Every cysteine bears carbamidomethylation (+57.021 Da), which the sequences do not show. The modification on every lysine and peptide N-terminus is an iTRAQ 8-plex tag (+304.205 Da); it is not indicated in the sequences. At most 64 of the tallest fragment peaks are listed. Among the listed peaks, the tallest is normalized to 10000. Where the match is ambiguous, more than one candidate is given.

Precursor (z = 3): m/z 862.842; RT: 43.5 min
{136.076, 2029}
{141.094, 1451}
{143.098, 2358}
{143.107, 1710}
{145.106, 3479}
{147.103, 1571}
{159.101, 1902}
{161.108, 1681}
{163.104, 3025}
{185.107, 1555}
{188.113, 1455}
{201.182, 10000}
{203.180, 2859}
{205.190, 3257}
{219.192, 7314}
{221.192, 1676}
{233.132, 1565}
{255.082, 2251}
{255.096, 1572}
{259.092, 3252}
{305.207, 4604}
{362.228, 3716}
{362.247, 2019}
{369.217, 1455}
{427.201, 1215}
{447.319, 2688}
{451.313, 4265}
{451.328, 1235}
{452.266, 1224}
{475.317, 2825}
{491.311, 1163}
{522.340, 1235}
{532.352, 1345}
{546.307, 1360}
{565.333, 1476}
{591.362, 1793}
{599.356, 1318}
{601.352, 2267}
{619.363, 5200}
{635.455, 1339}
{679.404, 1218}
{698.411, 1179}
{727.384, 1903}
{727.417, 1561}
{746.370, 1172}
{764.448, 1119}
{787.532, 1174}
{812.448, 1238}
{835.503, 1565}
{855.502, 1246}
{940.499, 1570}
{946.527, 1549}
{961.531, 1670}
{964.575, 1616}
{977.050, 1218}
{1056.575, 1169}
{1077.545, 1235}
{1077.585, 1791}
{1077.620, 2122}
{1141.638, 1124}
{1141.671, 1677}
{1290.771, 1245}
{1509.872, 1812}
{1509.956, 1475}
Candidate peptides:
1) GLGSPVFDKLEAELAK (0.90)
2) GIGSPVFDKLEAELAK (0.10)
Measured neutral mass: 2585.504 Da
Residues whose order the peaks leave open: G3-S4, P5-D8, A12-L14
Ions assigned (first sequence): b4 (619.363); cleaved tag (305.207); y1 (451.313); b1 (362.228); b2 (475.317); a2 (447.319); b4-H2O (601.352); y7 (1077.620); b9 (1509.872); b8 (1077.585); y6 (964.575); y5 (835.503); y6-H2O (946.527); y8 (1509.956); y2 (522.340); b5-H2O (698.411)

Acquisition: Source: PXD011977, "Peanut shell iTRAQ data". The sample analysed here came from Arachis hypogaea. Sample details: run type: fraction series; material: shell; extract: high-pH reversed-phase peptide fraction; itraq channels: mixed treatment conditions. Proteins were proteolysed with trypsin. MS instrument: TripleTOF 5600.